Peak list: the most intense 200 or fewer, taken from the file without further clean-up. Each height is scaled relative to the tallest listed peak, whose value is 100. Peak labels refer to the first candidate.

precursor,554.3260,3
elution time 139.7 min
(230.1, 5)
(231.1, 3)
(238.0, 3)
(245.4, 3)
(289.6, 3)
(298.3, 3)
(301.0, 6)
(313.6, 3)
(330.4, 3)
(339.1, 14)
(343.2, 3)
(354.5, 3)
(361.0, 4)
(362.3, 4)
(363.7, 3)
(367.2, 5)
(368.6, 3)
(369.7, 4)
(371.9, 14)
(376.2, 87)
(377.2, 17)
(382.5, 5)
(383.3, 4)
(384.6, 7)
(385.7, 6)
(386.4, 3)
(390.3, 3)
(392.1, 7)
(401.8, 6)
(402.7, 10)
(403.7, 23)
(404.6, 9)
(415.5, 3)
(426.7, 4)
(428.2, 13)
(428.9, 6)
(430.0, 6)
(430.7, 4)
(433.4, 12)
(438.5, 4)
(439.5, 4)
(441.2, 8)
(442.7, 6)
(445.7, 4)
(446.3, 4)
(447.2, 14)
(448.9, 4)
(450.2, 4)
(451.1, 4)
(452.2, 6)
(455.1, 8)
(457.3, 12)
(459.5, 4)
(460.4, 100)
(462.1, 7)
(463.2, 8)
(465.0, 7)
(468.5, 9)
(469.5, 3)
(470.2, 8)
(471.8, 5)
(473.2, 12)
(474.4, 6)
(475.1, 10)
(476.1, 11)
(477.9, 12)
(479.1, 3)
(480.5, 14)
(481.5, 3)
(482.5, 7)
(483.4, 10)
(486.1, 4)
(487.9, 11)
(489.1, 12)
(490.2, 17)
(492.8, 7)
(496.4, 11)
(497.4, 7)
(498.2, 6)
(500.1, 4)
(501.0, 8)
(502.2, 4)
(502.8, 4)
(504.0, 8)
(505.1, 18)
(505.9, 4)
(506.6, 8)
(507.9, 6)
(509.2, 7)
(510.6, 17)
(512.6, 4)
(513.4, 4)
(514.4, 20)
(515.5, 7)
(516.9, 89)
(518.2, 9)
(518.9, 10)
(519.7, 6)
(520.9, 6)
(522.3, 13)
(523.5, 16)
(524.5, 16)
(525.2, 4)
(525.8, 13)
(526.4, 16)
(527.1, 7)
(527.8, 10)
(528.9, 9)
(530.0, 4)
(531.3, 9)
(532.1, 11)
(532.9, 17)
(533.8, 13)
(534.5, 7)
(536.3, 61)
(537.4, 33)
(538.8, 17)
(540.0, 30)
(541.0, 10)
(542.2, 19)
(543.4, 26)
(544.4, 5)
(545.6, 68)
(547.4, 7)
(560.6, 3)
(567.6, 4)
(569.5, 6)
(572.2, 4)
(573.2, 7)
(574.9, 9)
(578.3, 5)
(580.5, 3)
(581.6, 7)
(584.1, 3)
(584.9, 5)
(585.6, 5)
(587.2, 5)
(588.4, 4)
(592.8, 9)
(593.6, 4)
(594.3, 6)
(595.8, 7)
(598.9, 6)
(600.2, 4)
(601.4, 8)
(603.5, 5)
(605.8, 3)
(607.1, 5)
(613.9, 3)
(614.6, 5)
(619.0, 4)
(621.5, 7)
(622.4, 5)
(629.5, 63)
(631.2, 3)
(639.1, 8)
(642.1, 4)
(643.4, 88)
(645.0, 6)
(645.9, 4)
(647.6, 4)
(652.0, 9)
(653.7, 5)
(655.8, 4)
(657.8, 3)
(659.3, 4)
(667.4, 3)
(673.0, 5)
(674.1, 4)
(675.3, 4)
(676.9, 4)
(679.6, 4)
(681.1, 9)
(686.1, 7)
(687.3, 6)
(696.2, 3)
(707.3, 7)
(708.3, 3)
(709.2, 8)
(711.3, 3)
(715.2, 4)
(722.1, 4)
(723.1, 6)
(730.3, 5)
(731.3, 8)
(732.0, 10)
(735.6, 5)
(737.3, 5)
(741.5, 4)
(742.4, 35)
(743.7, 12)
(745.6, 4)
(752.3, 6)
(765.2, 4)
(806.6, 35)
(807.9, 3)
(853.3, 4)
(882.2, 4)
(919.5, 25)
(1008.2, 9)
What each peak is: 371.9: y5^2, 376.2: y1, 377.2: y1 iso1, 403.7: b5^2, 428.2: y6^2, 441.2: b2-18, 460.4: b6^2, 473.2: y2, 643.4: y4, 742.4: y5, 919.5: b6
Proposed peptides:
1) [TMT6plex]-DNSYPLVLGPK[TMT6plex]	95%
Modified residues: a TMT 6/10/11-plex tag on the N-terminus and a TMT 6/10/11-plex tag on K11
Elemental formula: C71[13C]8H127N15[15N]2O21
Theoretical neutral mass: 1659.9602 Da
Mass error: -2.4 ppm
Explained intensity: 21%
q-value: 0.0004
Protein: Protein SHMOOSE (C0HM83)
Protein's organism: Homo sapiens
Measured neutral mass: 1659.956 Da
Order taken from the database: D1-P5, L8-G9

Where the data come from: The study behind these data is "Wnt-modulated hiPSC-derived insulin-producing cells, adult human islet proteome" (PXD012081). The biological source of the sample is Homo sapiens. Sample conditions: run type: fraction series; material: hiPSC-derived pancreatic endocrine cells and adult pancreatic islets (mixed in TMT pool); extract: basic pH reversed-phase peptide fraction. Digestion of the proteins employed trypsin. Instrument and fragmentation method: Orbitrap Fusion, CID. Low-resolution MS/MS; allow 0.5 m/z on fragment masses.